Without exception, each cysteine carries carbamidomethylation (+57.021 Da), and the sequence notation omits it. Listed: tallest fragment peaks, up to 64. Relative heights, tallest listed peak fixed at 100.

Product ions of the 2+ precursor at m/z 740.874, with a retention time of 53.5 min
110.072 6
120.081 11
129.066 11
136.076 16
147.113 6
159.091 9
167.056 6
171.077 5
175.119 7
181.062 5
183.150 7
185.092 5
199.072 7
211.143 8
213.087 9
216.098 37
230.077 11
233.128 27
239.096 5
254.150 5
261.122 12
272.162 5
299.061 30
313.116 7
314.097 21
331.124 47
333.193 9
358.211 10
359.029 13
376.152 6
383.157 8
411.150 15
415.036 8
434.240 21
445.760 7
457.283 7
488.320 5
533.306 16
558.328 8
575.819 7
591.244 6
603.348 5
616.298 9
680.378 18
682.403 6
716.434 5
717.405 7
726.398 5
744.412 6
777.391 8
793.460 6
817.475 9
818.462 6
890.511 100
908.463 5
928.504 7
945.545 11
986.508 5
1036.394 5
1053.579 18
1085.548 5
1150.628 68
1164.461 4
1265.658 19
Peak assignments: 147.113 y1; 333.193 y2; 434.240 y3; 533.306 y4; 680.378 y5; 793.460 y6; 890.511 y7; 445.760 y7²⁺; 1053.579 y8; 1150.628 y9; 575.819 y9²⁺; 1265.658 y10; 216.098 b2; 331.124 b3; 591.244 b5; 199.072 b2-NH3; 313.116 b3-H2O; 314.097 b3-NH3; 411.150 b4-NH3; 183.150 internal PL-CO; 185.092 internal DP-CO; 211.143 internal PL; 213.087 internal DP; 230.077 internal ND; 233.128 internal PY-CO; 261.122 internal PY; 358.211 internal PLF; 376.152 internal DPY; 457.283 internal PLFV; 558.328 internal PLFVT; 744.412 internal PLFVTW; 120.081 Imm-F; 136.076 Imm-Y; 159.091 Imm-W
Likeliest peptide: TNDPYPLFVTWK
Est. probability: 99%
Calculated monoisotopic mass: 1479.7398 Da
Source protein: AMMECR1-like protein (AMMECR1L, Q6DCA0)
Residues: 132-143
Species: Homo sapiens
Stretches of unproven order: T1-N2

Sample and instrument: Taxon: Homo sapiens. For these spectra the fragmentation method was HCD.